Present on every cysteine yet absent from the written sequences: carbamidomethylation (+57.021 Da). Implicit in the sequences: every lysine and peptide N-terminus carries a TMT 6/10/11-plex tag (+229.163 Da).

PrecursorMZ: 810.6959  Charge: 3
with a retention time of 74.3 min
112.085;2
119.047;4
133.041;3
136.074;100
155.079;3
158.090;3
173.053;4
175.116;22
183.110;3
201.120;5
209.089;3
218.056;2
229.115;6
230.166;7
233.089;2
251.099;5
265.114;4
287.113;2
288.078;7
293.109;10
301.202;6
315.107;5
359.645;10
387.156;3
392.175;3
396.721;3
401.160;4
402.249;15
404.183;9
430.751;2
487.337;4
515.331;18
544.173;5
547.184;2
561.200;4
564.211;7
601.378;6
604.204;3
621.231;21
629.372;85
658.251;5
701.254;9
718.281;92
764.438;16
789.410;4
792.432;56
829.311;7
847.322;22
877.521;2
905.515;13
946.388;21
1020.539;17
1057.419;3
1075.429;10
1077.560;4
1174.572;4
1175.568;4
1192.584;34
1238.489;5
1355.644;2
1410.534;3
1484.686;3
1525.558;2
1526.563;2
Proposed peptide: ATLNYLN(+0.98)GDYEVEPGCGGDR (0.99)
Precursor error: -14.4 ppm | Bonds covered: 17 of 19 | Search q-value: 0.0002 | Protein match: Adenylate cyclase type 5 (Adcy5, P84309) | Protein positions: 610-629 | Organism: Mus musculus | Precursor neutral mass: 2429.066 Da | Order not shown by the fragments: G17-D19
Peak identities:
112.085;2 R-NH3 immonium
119.047;4 unassigned
133.041;3 C(cam) immonium
136.074;100 Y immonium
155.079;3 PG internal
158.090;3 y1-NH3
173.053;4 N(+0.98)G internal
175.116;22 y1
183.110;3 unassigned
201.120;5 LN(+0.98)-CO internal
209.089;3 unassigned
218.056;2 GC internal
229.115;6 LN(+0.98) internal
230.166;7 whole tag
233.089;2 unassigned
251.099;5 unassigned
265.114;4 YE-CO internal
287.113;2 unassigned
288.078;7 N(+0.98)GD internal
293.109;10 YE internal
301.202;6 b1
315.107;5 PGC internal
359.645;10 y7(2+)
387.156;3 y4-NH3
392.175;3 YLN(+0.98) internal
396.721;3 unassigned
401.160;4 LN(+0.98)GD internal
402.249;15 b2
404.183;9 y4
430.751;2 unassigned
487.337;4 a3
515.331;18 b3
544.173;5 PGCGGD internal
547.184;2 y5-NH3
561.200;4 unassigned
564.211;7 y5
601.378;6 a4
604.204;3 y6-NH3
621.231;21 y6
629.372;85 b4
658.251;5 unassigned
701.254;9 y7-NH3
718.281;92 y7
764.438;16 a5
789.410;4 unassigned
792.432;56 b5
829.311;7 y8-H2O
847.322;22 y8
877.521;2 a6
905.515;13 b6
946.388;21 y9
1020.539;17 b7
1057.419;3 y10-H2O
1075.429;10 y10
1077.560;4 b8
1174.572;4 b9-H2O
1175.568;4 b9-NH3
1192.584;34 b9
1238.489;5 y11
1355.644;2 b10
1410.534;3 y13
1484.686;3 b11
1525.558;2 y14
1526.563;2 y14 isotope

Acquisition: The sample was prepared from Mus musculus. Recorded for this sample: run type: fraction series; material: striatum; mixed conditions: vehicle + L-dopa and sitagliptin + L-dopa; fraction: fraction 01. Digestion was done with trypsin. The fragmentation method was HCD, and the measurements were made on Orbitrap Exploris 240.